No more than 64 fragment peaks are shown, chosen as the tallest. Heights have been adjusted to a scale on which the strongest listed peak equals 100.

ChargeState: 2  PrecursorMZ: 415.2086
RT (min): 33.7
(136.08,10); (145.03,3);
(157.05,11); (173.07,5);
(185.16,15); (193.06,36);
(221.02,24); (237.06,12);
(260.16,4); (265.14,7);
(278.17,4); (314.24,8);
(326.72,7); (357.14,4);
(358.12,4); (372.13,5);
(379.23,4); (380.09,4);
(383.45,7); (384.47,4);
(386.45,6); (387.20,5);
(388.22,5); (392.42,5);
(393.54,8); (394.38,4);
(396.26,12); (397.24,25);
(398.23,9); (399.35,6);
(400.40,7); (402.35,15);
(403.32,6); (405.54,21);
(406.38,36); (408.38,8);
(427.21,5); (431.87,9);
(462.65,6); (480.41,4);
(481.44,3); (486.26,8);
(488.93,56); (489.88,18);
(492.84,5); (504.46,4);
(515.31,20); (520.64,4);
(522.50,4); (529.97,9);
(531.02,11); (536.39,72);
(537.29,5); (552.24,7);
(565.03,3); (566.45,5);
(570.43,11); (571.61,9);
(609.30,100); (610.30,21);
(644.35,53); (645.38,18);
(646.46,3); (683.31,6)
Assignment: GYGYEIK
Confidence: fairly high
Alternatives: none
Intensity explained: 28%
Cleavages seen: 3 of 6
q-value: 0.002
Observed mass: 828.403 Da
Order not fixed by the main ion series: G1-Y2, Y4-I6
Explained peaks: 609.30 y5; 193.06 a2; 406.38 p-H2O^2; 221.02 b2; 610.30 y5+i; 136.08 imm(Y); 683.31 b6; 278.17 b3

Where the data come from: Sample organism: Clostridioides difficile 050-P50-2011. Sample details: material: cells (cytoplasmic proteome); genotype: wild type; treatment: low iron; dose: 0.2 µM iron; time: exponential growth phase; medium: Clostridium difficile minimal medium (CDMM). The protease here was trypsin. Instrument used: LTQ Orbitrap Elite. Fragmentation used: CID. Fragment m/z values are accurate only to about 0.5.